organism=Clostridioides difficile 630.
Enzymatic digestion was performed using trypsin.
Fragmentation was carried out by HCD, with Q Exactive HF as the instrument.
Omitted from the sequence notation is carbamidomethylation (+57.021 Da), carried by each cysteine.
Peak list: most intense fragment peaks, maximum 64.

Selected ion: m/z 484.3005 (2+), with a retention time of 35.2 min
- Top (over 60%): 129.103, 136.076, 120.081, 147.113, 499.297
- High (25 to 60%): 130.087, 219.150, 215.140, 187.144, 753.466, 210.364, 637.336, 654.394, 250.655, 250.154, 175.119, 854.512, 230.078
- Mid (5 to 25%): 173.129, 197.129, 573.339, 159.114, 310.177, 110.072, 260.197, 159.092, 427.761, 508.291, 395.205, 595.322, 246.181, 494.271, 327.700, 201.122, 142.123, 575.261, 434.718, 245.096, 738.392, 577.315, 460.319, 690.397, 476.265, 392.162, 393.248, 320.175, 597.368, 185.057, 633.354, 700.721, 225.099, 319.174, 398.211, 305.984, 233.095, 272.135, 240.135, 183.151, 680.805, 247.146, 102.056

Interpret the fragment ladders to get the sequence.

Precursor m/z 484.3005 at 2+ works out to 966.586 Da neutral mass.

Stepping through the y ions from the C-terminus, beginning from water plus a proton (19.018):
y1 147.113: +128.095 = K
y2 260.197: +113.084 = L/I
y4 460.319: +200.122 = possibly L/I + S, or T + V
y5 597.368: +137.049 = H
y6 654.394: +57.026 = G
y7 753.466: +99.072 = V
y8 854.512: +101.046 = T
Last y ion to MH+: 113.08 = L/I

The b series goes from the N-terminus, and its starting value is a proton (1.007):
b2 215.140: +214.133 = possibly L/I + T
b 508.291: +293.151 = possibly H + R
b 595.322: +87.031 = S
Step from the final b ion to the whole peptide (MH+ - H2O): 354.26 = a gap, left open

b 595.322 plus y 260.197 differs from the neutral mass plus two protons by 113.08 = L/I

Result: ITVGHSILK, 966.586 Da (calculated). Telling L from I takes more than these masses.

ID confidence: 0.99
Interpreted peaks: Imm-H at 110.072 | y1-18 at 129.103 | y1-17 at 130.087 | y1 at 147.113 | a2 at 187.144 | b2-18 at 197.129 | b2 at 215.140 | y2 at 260.197 | y6^2 at 327.700 | TVGH internal at 395.205 | y8^2 at 427.761 | y4 at 460.319 | b5 at 508.291 | b6-18 at 577.315 | b6 at 595.322 | y5 at 597.368 | y6 at 654.394 | b7-18 at 690.397 | y7 at 753.466 | y8 at 854.512